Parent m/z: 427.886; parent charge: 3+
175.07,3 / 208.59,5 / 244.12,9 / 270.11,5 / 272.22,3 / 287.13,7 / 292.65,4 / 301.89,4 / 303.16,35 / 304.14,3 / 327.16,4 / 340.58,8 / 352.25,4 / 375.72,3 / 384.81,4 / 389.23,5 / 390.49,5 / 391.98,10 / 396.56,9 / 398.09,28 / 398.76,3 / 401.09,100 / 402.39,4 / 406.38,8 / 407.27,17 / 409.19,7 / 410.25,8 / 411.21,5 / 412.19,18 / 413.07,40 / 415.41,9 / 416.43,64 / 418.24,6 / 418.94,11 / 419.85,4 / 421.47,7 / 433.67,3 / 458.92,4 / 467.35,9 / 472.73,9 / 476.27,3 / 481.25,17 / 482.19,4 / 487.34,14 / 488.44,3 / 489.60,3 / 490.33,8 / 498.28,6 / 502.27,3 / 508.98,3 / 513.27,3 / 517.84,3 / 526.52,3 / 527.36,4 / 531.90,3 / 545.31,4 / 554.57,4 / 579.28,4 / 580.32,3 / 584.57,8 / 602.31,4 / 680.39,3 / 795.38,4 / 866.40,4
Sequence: TK(cam)YETDAIQR
Estimated confidence: doubtful, 35%
Close rivals: (cam)-TKYETDAIQR (doubtful, 35%)
Neutral mass: 1280.636 Da
Annotation for the leading candidate:
175.07,3 "y1" / 208.59,5 "unknown" / 244.12,9 "y4²⁺" / 270.11,5 "unknown" / 272.22,3 "unknown" / 287.13,7 "b2" / 292.65,4 "unknown" / 301.89,4 "unknown" / 303.16,35 "y2" / 304.14,3 "unknown" / 327.16,4 "unknown" / 340.58,8 "b5²⁺" / 352.25,4 "y6²⁺" / 375.72,3 "unknown" / 384.81,4 "unknown" / 389.23,5 "unknown" / 390.49,5 "unknown" / 391.98,10 "unknown" / 396.56,9 "unknown" / 398.09,28 "b6²⁺" / 398.76,3 "unknown" / 401.09,100 "unknown" / 402.39,4 "unknown" / 406.38,8 "unknown" / 407.27,17 "unknown" / 409.19,7 "unknown" / 410.25,8 "unknown" / 411.21,5 "unknown" / 412.19,18 "unknown" / 413.07,40 "unknown" / 415.41,9 "unknown" / 416.43,64 "y3" / 418.24,6 "unknown" / 418.94,11 "unknown" / 419.85,4 "unknown" / 421.47,7 "unknown" / 433.67,3 "unknown" / 458.92,4 "unknown" / 467.35,9 "unknown" / 472.73,9 "unknown" / 476.27,3 "unknown" / 481.25,17 "b8-H2O²⁺" / 482.19,4 "unknown" / 487.34,14 "y4" / 488.44,3 "y4+i" / 489.60,3 "unknown" / 490.33,8 "b8²⁺" / 498.28,6 "y8²⁺" / 502.27,3 "unknown" / 508.98,3 "unknown" / 513.27,3 "unknown" / 517.84,3 "unknown" / 526.52,3 "unknown" / 527.36,4 "unknown" / 531.90,3 "unknown" / 545.31,4 "unknown" / 554.57,4 "unknown" / 579.28,4 "b4" / 580.32,3 "unknown" / 584.57,8 "unknown" / 602.31,4 "y5" / 680.39,3 "b5" / 795.38,4 "b6" / 866.40,4 "b7"

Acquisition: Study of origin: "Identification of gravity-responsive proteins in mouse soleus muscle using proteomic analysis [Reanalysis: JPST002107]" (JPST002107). This sample is of Mus musculus origin. Protease used: trypsin. Note that the data were acquired on LTQ Orbitrap Elite with CID fragmentation. Fragment tolerance: 0.5 m/z.